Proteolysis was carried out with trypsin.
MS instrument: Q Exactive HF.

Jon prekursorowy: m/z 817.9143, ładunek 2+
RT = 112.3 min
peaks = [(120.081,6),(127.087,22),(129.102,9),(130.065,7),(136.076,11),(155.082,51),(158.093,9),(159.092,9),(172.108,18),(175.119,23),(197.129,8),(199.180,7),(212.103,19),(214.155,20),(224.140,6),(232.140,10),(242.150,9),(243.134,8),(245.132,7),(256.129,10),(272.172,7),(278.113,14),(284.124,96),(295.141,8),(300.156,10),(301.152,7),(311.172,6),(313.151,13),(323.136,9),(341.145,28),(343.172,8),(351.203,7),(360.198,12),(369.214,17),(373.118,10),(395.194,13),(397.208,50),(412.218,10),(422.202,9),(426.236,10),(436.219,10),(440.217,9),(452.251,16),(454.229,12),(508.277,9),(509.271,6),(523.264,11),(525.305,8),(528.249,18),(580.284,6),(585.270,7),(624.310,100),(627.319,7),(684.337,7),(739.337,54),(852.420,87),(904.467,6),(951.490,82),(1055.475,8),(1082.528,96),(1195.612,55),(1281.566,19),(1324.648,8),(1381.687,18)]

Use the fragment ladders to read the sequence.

The precursor's neutral mass is 1633.814 Da, given m/z 817.9143 and charge 2+.

y ladder, read from the C-terminal end, beginning with water plus a proton (19.018):
y1 175.119: +156.101 = R
y2 232.140: +57.021 = G
y3 360.198: +128.058 = Q
y4 523.264: +163.066 = Y
y5 624.310: +101.046 = T
y6 739.337: +115.027 = D
y7 852.420: +113.083 = L/I
y8 951.490: +99.070 = V
y9 1082.528: +131.038 = M
y10 1195.612: +113.084 = L/I
y11 1324.648: +129.036 = E
y12 1381.687: +57.039 = G
From the last y ion up to MH+: 253.13 = a gap that may be P + R (this step gives no order)

The b ladder begins at 1.007 (a proton) and is read from the N-terminus:
b ion 311.172: +310.165 = an unread stretch
b ion 440.217: +129.045 = E
b ion 684.337: +244.120 = a gap that may be F + P, or L/I + M (this step gives no order)

These steps get as far as <gap 253.13>GELMVLDTYQGR, leaving the gaps open. L is written for L/I.

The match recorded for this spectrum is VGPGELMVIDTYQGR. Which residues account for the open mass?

253.13 Da is VGP, whose residues add up to 253.143.
Its calculated mass is 1633.813 Da, and the precursor gives 1633.814.

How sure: 0.99
Fragment assignments:
ion	m/z
y(5)	624.310
int(PGE)	284.124
y(9)	1082.528
y(7)	852.420
y(8)	951.490
y(10)	1195.612
y(6)	739.337
int(GP)	155.082
int(PGEL)	397.208
int(GPGE)	341.145
y(1)	175.119
int(GP-CO)	127.087
int(GPG)	212.103
int(PGELM)	528.249
y(12)	1381.687
y(3)	360.198
imm(Y)	136.076
y(4)	523.264
int(GEL)	300.156
a(5)	412.218
y(2)	232.140
b(5)	440.217
y(1)-NH3	158.093
a(2)	129.102
b(5)-H2O	422.202
y(3)-NH3	343.172
int(EL)	243.134
y(11)	1324.648
b(7)	684.337
int(PGELMV)	627.319
int(LM)	245.132
b(4)	311.172